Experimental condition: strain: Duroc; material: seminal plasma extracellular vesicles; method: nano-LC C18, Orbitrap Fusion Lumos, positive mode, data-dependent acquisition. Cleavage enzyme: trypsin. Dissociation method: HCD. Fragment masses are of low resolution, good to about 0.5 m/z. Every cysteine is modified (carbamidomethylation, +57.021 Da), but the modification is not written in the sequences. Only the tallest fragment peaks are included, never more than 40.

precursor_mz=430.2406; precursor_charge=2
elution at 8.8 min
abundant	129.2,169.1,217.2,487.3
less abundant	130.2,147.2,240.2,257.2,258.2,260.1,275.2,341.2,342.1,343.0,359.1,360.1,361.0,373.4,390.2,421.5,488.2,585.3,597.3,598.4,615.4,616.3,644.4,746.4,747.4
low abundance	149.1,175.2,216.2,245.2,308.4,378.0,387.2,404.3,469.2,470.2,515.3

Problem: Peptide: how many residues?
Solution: It has 7 residues.

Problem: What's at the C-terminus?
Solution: K, lysine.

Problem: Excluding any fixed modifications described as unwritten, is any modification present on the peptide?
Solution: No, nothing to report.

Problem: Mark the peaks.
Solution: 147.2: y1+ +K | 275.2: y2+ +Q | 390.2: y3+ +D | 487.3: y4+ +P | 615.4: y5+ +K | 308.4: y5++ | 746.4: y6+ +M | 245.2: b2+ +LM | 585.3: b5+ +KPD | 129.2: y1-H2O+ | 257.2: y2-H2O+ | 258.2: y2-NH3+ | 469.2: y4-H2O+ | 597.3: y5-H2O+ | 217.2: a2+ | 470.2: y4-NH3+ or b4+ | 421.5: precursor-H2O++ | 488.2: y4+ isotope | 616.3: y5+ isotope

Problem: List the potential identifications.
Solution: LMKPDQK - 99%

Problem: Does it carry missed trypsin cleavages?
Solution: Zero missed sites.

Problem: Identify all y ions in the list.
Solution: y1, y2, y3, y4, y5 and y6.

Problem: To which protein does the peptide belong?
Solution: Major seminal plasma glycoprotein PSP-II (P35496), residues 56 to 62 (other genes whose proteins hold it: 3).